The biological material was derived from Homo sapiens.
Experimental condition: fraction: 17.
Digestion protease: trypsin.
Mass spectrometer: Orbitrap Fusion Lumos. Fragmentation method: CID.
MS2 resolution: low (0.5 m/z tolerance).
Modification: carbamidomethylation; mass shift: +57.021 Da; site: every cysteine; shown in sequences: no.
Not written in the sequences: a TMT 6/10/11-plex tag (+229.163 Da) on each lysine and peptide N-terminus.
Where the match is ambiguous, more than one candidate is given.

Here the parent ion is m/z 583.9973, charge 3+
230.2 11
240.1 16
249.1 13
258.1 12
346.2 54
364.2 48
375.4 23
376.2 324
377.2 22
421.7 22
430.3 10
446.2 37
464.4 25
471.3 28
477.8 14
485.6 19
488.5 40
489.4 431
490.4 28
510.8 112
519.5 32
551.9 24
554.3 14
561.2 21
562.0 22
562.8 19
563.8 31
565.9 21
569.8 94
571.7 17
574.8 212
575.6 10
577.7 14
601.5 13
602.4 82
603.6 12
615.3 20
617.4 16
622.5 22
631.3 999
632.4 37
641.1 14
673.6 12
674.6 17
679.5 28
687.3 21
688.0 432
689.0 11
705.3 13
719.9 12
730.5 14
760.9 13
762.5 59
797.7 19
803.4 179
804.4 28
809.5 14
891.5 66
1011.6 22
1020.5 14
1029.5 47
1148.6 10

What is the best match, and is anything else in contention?
1. EANAFEEQLLK 0.99

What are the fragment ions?
- 631.3: b9(2+)
- 688.0: b10(2+)
- 489.4: y2
- 376.2: y1
- 574.8: b8(2+)
- 510.8: b7(2+)
- 602.4: y3
- 891.5: b6
- 762.5: b5
- 446.2: b6(2+)
- 471.3: y2-H2O
- 490.4: y2 M+1
- 622.5: b9-H2O(2+)
- 377.2: y1 M+1
- 565.9: b8-H2O(2+)
- 615.3: b4
- 603.6: y3 M+1
- 1148.6: b8

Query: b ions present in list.
b4, b5, b6, b7, b8, b9 and b10.

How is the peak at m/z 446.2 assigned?
The signal at m/z 446.2 corresponds to b6(2+), namely the first 6 residues (EANAFE), charge 2+.

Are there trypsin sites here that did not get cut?
The peptide contains none.

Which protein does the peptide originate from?
Mitotic checkpoint serine/threonine-protein kinase BUB1 (BUB1, O43683), residues 280 to 290.